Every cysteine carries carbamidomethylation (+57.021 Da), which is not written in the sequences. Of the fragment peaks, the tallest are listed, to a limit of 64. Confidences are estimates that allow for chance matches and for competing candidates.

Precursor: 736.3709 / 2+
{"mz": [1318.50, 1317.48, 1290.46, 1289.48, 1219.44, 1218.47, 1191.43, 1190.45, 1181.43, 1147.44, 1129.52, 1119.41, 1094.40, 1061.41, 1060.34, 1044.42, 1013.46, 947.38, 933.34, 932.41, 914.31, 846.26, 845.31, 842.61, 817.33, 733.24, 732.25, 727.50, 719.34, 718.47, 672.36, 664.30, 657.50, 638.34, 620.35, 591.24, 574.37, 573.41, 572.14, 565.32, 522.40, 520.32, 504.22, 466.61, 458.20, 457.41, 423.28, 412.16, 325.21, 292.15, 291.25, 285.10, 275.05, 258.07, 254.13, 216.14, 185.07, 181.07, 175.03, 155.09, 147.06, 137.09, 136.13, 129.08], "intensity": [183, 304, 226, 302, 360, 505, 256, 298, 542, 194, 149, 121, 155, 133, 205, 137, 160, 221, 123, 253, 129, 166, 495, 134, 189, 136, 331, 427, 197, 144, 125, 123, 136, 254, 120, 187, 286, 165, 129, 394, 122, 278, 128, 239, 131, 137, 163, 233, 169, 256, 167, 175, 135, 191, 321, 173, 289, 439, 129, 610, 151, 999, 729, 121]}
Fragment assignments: 155.09 [y1 +K(+8.01)], 254.13 [y2 +V], 325.21 [y3 +A], 412.16 [y4 +S], 572.14 [b4], 732.25 [b5 +C], 845.31 [b6 +I], 423.28 [b6^2+], 932.41 [b7 +S], 466.61 [b7^2+], 1060.34 [b8 +Q], 1147.44 [b9 +S], 574.37 [b9^2+], 1218.47 [b10 +A], 1317.48 [b11 +V], 137.09 [y1-H2O], 914.31 [b7-H2O], 1129.52 [b9-H2O], 817.33 [a6], 1119.41 [a9], 1190.45 [a10], 727.50 [prec-H2O^2+], 733.24 [b5 isotope], 846.26 [b6 isotope], 933.34 [b7 isotope], 1061.41 [b8 isotope], 1219.44 [b10 isotope], 1318.50 [b11 isotope]
Candidates, best first:
* R(+10.01)FEECISQSAVK(+8.01), probability 99%
Molecular formula: C49[13C]12H100N12[15N]6O21S
Monoisotopic mass: 1470.7256 Da
Precursor mass error: +1.1 ppm
Explained intensity: 50%
Backbone bonds with an ion: 8 of 11
Protein match: Mitofusin-2 (MFN2, O95140)
Taxon: Homo sapiens
Measured neutral mass: 1470.727 Da
Order taken from the database: R1-E4

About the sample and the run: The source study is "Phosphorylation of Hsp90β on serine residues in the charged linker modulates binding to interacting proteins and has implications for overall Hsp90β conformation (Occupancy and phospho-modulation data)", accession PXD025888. This one is from Homo sapiens. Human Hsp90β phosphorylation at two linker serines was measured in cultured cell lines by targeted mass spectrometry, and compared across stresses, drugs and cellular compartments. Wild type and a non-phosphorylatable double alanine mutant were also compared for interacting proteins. The data come from Orbitrap Fusion. MS2 resolution: low (0.5 m/z tolerance).